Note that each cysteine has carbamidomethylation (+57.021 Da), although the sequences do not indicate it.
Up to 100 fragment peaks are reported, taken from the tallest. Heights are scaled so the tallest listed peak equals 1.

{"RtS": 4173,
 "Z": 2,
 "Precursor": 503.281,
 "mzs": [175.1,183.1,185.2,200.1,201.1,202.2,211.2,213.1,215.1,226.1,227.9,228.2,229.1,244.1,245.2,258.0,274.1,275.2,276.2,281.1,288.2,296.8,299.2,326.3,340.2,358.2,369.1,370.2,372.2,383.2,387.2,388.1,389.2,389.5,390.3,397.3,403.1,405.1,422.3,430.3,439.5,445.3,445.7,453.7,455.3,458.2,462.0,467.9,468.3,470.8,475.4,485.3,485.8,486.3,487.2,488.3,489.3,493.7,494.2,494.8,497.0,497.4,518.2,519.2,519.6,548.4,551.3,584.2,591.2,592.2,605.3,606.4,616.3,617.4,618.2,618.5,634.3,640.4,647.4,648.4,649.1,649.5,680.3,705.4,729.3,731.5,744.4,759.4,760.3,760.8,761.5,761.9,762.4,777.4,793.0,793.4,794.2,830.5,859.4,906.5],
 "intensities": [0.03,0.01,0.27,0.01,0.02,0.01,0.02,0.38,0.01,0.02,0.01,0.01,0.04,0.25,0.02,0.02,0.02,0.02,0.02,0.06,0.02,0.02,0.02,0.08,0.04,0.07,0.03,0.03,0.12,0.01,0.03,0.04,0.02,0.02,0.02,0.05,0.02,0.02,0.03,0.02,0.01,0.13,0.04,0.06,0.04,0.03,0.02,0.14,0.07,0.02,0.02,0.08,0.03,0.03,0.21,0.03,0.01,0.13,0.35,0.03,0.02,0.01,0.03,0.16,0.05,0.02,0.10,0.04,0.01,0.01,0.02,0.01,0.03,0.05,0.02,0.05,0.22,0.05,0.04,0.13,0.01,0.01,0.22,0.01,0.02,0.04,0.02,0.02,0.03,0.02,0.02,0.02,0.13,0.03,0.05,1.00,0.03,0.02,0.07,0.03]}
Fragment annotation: 793.4 [y6] | 213.1 [b2] | 494.2 [p-H2O++] | 185.2 [a2] | 680.3 [y5] | 551.3 [y4] | 326.3 [b3] | 859.4 [b7] | 455.3 [b4] | 584.2 [b5] | 731.5 [b6] | 906.5 [y7] | 422.3 [y3]
Shortlist:
1) VLLEEFQK [firm, 99%]
Formula: C47H76N10O14 | Calculated mass: 1004.5542 Da | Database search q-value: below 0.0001 | Organism: Prymnesium parvum | Order not shown by the fragments: none

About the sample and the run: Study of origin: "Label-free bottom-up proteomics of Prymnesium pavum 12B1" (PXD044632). Sample from Prymnesium parvum. Sample details: strain: 12B1; material: lyophilized cell pellet; extract: tryptic peptides (urea/SDS lysate). Proteins were cut into peptides with trypsin. Fragment spectra were generated by CID and measured on Orbitrap Fusion. MS2 resolution: low (0.5 m/z tolerance).